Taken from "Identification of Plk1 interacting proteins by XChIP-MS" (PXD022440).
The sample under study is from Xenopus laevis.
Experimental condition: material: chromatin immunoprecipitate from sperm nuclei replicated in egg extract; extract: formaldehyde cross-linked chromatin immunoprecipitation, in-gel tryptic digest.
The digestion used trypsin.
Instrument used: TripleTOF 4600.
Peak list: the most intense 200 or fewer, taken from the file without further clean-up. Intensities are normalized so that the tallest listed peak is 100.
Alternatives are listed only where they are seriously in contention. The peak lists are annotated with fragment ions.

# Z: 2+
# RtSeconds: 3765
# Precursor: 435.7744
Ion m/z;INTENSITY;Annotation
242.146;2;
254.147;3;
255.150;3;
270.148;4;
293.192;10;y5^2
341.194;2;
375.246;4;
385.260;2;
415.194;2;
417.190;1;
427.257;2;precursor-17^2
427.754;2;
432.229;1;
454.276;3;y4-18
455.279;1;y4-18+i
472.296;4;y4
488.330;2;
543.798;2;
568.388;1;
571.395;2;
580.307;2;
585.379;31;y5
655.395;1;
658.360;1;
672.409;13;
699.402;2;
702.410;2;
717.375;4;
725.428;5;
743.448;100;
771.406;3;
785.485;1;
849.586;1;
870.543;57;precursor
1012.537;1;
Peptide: ALTIVTPR 80%
Neutral mass: 869.534 Da